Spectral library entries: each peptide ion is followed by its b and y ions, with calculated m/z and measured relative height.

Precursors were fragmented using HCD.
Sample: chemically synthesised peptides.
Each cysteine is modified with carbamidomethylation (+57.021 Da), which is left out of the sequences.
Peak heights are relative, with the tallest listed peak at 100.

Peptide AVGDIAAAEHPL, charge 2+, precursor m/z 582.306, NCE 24
132.10 1 y1
171.11 75 b2
228.13 12 b3
229.15 16 y2
343.16 48 b4
354.69 1 y7^2
366.21 15 y3
411.23 7 y8^2
456.25 36 b5
468.23 1 b10^2
468.74 1 y9^2
495.26 13 y4
497.25 4 y10^2
516.76 1 b11^2
527.28 19 b6
546.79 7 y11^2
566.29 36 y5
598.32 11 b7
637.33 56 y6
669.36 4 b8
708.37 100 y7
798.40 3 b9
821.45 24 y8
935.46 5 b10
936.48 10 y9
993.50 91 y10
1092.57 1 y11

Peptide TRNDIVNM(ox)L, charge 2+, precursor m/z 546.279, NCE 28
132.10 4 y1
258.16 3 b2
279.14 36 y2
300.66 1 b5^2
350.19 5 b6^2
393.18 34 y3
407.21 18 b7^2
480.73 56 b8^2
487.23 32 b4
492.25 7 y4
600.31 60 b5
699.38 100 b6
813.42 79 b7
960.46 19 b8

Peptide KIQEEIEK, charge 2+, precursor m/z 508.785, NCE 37
147.11 100 y1
242.19 14 b2
276.16 48 y2
370.24 10 b3
389.24 39 y3
499.29 8 b4
518.28 37 y4
628.33 93 b5
647.32 50 y5
741.41 26 b6
775.38 93 y6
870.46 13 b7
888.47 88 y7

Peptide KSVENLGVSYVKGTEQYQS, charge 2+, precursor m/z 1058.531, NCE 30
216.13 13 b2
234.11 25 y2
315.20 26 b3
397.17 26 y3
444.25 31 b4
525.23 12 y4
558.29 20 b5
671.37 75 b6
728.39 28 b7
796.42 15 b15^2
812.34 14 y7
827.46 100 b8
860.45 32 b16^2
914.49 27 b9
940.44 90 y8
941.98 36 b17^2
1006.01 61 b18^2
1039.51 31 y9
1077.56 30 b10
1176.63 73 b11
1202.57 21 y10
1289.60 58 y11
1304.72 20 b12
1445.69 33 y13
1462.79 6 b14

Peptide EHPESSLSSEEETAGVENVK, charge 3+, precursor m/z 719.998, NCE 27
147.11 22 y1
267.11 20 b2
360.22 13 y3
489.27 25 y4
588.34 9 y5
606.75 17 b11^2
645.36 100 y6
716.39 40 y7
780.35 19 b7
817.44 31 y8
867.38 21 b8
946.48 25 y9
954.42 9 b9
1075.53 10 y10
1083.46 16 b10
1212.50 12 b11

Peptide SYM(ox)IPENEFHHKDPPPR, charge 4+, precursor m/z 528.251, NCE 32
175.12 2 y1
233.64 5 y4^2
237.14 2 y6^3
251.10 6 b2
272.17 3 y2
355.20 1 y6^2
369.22 4 y3
398.14 10 b3
423.73 2 y7^2
458.56 1 y11^3
466.28 100 y4
492.26 2 y8^2
511.22 3 b4
533.93 22 y13^3
565.80 2 y9^2
571.62 3 y14^3
581.30 1 y5
687.34 3 y11^2
751.86 1 y12^2
800.39 13 y13^2
846.46 1 y7

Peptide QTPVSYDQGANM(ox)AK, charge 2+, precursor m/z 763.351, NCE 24
147.11 2 y1
218.15 2 y2
230.11 17 b2
327.17 1 b3
365.19 1 y3
426.23 2 b4
479.23 5 y4
513.27 1 b5
550.27 2 y5
550.74 2 y10^2
600.27 1 y11^2
607.29 8 y6
648.80 100 y12^2
676.33 1 b6
699.32 4 y13^2
735.35 8 y7
791.36 1 b7
850.37 15 y8
919.42 1 b8
1013.44 12 y9
1100.47 26 y10
1199.54 3 y11
1296.59 32 y12
1308.55 1 b12